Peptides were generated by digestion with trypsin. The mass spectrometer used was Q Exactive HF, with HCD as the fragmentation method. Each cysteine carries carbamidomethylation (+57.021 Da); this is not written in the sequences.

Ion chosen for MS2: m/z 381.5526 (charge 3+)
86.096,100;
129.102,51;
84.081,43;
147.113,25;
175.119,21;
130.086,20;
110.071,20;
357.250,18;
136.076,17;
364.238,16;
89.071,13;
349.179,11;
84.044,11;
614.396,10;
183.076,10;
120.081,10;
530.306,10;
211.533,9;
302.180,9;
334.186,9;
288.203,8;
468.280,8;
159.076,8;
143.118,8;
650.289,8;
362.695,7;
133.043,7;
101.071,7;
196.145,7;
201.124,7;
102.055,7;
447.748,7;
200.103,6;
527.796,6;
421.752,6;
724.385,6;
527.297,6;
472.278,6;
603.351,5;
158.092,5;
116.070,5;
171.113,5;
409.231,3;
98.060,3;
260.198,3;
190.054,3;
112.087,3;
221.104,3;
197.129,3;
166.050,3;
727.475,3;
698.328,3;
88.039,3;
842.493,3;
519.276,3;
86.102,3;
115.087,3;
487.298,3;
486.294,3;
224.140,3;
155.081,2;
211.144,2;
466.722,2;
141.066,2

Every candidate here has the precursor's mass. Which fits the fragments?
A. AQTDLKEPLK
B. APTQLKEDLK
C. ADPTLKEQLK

Which one? A, AQTDLKEPLK. How many b and y ions does each candidate match? 11 for A, 2 for B and 2 for C.

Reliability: confident, 99%
Peak labels: {"y1": 147.11, "y2": 260.20, "y3": 357.25, "y4": 486.29, "y5": 614.40, "y6": 727.48, "y6^2+": 364.24, "y7": 842.49, "y7^2+": 421.75, "y8^2+": 472.28, "b2": 200.10, "y1-18": 129.10, "y1-17": 130.09, "y4-18": 468.28, "y9-18^2+": 527.30, "y9-17^2+": 527.80, "b2-17": 183.08, "imm. E-18": 84.04, "imm. K-17": 84.08, "imm. L/I": 86.10, "imm. D": 88.04, "imm. Q": 101.07, "imm. E": 102.06}